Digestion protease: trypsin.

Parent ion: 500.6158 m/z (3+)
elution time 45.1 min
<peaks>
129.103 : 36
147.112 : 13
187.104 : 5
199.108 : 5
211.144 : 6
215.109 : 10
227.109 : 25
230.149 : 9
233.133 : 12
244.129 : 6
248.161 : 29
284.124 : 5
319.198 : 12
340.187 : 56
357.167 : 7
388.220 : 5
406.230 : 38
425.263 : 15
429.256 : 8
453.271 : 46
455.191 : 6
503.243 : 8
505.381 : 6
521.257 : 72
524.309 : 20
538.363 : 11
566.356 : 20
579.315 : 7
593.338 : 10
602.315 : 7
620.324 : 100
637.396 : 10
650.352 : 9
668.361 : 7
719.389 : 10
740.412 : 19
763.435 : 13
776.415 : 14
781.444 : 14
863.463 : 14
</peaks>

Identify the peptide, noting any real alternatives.
- IPELLASGVVDSATK | 98%

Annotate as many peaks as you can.
m/z 129.103: y1-H2O
m/z 147.112: y1
m/z 211.144: b2
m/z 230.149: y2-H2O
m/z 244.129: internal SGV
m/z 248.161: y2
m/z 319.198: y3
m/z 340.187: b3
m/z 388.220: y4-H2O
m/z 406.230: y4
m/z 453.271: b4
m/z 503.243: y5-H2O
m/z 521.257: y5
m/z 524.309: internal PELLA
m/z 538.363: a5
m/z 566.356: b5
m/z 602.315: y6-H2O
m/z 620.324: y6
m/z 637.396: b6
m/z 719.389: y7
m/z 763.435: b8-H2O
m/z 776.415: y8
m/z 781.444: b8

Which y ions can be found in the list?
y1, y2, y3, y4, y5, y6, y7 and y8.

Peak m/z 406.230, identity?
At m/z 406.230: y4, corresponding to the last 4 residues (SATK), charge 1+.

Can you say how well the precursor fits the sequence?
Error in ppm: +0.9 (calculated m/z 500.6154).

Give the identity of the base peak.
The annotation at m/z 620.324 is y6, which stands for the last 6 residues (VDSATK), charge 1+.